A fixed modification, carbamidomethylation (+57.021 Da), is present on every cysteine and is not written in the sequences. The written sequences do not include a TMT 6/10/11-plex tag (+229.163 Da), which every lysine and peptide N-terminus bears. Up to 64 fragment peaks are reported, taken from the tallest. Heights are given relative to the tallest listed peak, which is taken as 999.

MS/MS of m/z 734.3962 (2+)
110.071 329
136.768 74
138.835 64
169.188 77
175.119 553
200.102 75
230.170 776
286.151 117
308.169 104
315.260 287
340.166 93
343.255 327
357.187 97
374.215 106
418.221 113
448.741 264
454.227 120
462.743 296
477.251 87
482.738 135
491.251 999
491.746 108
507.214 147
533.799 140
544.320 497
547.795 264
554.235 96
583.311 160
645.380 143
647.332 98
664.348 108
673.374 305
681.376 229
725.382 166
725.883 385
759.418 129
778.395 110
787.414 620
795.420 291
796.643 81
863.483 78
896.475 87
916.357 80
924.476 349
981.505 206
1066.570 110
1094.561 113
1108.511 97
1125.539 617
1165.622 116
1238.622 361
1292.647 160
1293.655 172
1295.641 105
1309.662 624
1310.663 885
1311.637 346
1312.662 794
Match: LSNENHGIAQR [very high]
Chemical formula: C58[13C]4H103N20[15N]O20; Monoisotopic mass: 1466.7793 Da; Bond coverage: 9 of 10; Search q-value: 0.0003; Source protein: Inter-alpha-trypsin inhibitor heavy chain H2 (ITIH2, P19823); Taxon: Homo sapiens; Measured neutral mass: 1466.778 Da; Stretches of unproven order: S2-N3
Interpreted peaks: 175.119 y1 +R; 374.215 y3 +AQ; 681.376 y6 +HGI; 795.420 y7 +N; 1125.539 y10 +SNE; 343.255 b1 +L; 544.320 b3 +SN; 673.374 b4 +E; 787.414 b5 +N; 924.476 b6 +H; 462.743 b6 2+; 981.505 b7 +G; 491.251 b7 2+; 1094.561 b8 +I; 547.795 b8 2+; 1165.622 b9 +A; 583.311 b9 2+; 1293.655 b10 +Q; 647.332 b10 2+; 286.151 y2-NH3; 357.187 y3-NH3; 664.348 y6-NH3; 778.395 y7-NH3; 1108.511 y10-NH3; 454.227 b6-NH3 2+; 482.738 b7-NH3 2+; 315.260 a1; 645.380 a4; 759.418 a5; 896.475 a6; 725.382 precursor-H2O 2+; 725.883 precursor-NH3 2+; 200.102 internal AQ; 308.169 internal HGI; 110.071 imm(H); 230.170 intact tag

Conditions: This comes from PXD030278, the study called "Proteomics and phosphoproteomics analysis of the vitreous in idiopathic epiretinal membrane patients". The sample originates from Homo sapiens. Sample details: material: vitreous humor. Enzyme used for proteolysis: trypsin. Acquisition: HCD on Orbitrap Exploris 480.